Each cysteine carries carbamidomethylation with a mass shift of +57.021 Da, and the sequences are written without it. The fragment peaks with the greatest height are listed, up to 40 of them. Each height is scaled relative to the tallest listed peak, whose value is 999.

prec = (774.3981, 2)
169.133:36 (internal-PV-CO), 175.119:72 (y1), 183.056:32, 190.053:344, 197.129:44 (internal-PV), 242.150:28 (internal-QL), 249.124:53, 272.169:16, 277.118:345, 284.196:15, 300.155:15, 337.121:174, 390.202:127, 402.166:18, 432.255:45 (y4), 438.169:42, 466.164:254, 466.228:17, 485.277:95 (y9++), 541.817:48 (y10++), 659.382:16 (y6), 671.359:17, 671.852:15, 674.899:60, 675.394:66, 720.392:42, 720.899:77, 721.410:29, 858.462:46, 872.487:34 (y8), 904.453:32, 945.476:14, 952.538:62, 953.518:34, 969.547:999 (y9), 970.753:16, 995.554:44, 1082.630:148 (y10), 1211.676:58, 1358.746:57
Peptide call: [Carbamyl]-M[Oxidation]FQLPVNNLGSLR, fairly high
Formula: C67H110N20O20S
Theoretical neutral mass: 1546.7926 Da
Share of listed intensity explained: 42%
Bond coverage: 6 of 12
Organism: Homo sapiens
Observed mass: 1546.782 Da
Residues whose order the peaks leave open: M1-Q3, V6-N7, N8-L9, G10-L12

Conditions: Origin (species): Homo sapiens. A COFRADIC protocol is applied to enrich ubiquitinated peptides from a native human Jurkat cell lysate and map endogenous ubiquitination sites without tagged ubiquitin or remnant antibodies. A single lysate was processed and its COFRADIC fractions were analysed separately by LC-MS/MS. Conditions of this sample: run type: fraction series; strain: Jurkat; material: cell lysate; extract: ubiquitinated peptides (COFRADIC enrichment); method: Q Exactive. The sample was digested using trypsin. The technique used to fragment the peptides was HCD.